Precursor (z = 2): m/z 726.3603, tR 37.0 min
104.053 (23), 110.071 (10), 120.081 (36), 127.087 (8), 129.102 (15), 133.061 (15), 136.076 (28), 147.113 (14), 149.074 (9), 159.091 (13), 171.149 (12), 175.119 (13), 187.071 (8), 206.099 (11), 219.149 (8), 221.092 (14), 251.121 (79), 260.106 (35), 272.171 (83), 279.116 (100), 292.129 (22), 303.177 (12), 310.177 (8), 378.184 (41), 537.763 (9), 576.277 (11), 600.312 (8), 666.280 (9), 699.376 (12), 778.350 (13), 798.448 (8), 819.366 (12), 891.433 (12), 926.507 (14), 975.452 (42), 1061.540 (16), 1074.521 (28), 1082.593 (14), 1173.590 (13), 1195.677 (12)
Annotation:
- y_1 +K, 147.113
- y_2 +Y, 310.177
- y_4 +HE, 576.277
- y_6 +NE, 819.366
- y_8 +GV, 975.452
- y_9 +V, 1074.521
- y_9++, 537.763
- y_10 +V, 1173.590
- b_2 +MF, 279.116
- b_3 +V, 378.184
- y_1-H2O, 129.102
- a_2, 251.121
- imm(M), 104.053
- imm(H), 110.071
- imm(F), 120.081
- imm(Y), 136.076
Top hit: MFVVGVNEHEYK, probability 90%
Mods: none
Theoretical neutral mass: 1450.6915 Da
Intensity explained: 55%
Bonds covered: 7 of 11
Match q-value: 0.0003
Order not shown by the fragments: M1-F2, G5-V6, N7-E8, H9-E10

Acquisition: Species: Arabidopsis thaliana. Conditions of this sample: material: anthers; time: flower stage 12-15; genotype: wild type; extract: anti-FLAG immunoprecipitation. Proteins were proteolysed with trypsin. The mass spectrometer used was LTQ, with HCD as the fragmentation method.